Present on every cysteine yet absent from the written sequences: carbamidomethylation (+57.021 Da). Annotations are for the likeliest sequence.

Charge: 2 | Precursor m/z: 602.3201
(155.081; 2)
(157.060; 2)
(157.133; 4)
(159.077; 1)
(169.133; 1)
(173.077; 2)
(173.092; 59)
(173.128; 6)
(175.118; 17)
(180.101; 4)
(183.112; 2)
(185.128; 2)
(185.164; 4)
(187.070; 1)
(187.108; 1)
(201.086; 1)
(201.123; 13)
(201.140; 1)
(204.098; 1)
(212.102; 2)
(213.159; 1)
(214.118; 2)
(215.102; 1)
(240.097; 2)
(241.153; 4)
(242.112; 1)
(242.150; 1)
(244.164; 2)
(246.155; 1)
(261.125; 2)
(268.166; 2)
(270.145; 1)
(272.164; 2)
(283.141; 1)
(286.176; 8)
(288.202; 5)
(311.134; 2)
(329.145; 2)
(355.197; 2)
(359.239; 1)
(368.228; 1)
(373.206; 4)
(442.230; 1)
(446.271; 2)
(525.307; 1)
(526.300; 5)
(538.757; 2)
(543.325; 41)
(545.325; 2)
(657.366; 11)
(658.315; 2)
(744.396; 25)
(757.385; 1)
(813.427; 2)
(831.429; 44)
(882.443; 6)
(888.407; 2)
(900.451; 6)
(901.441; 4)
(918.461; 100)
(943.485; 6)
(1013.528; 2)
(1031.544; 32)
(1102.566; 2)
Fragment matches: -
Proposed peptide: unassigned
Measured neutral mass: 1202.626 Da

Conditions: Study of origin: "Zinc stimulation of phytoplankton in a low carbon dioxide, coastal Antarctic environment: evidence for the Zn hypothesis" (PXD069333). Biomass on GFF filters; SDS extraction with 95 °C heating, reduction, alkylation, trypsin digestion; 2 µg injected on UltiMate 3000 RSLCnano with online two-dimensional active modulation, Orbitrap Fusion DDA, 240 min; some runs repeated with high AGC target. For digestion, trypsin was used. The mass spectrometer was Orbitrap Fusion.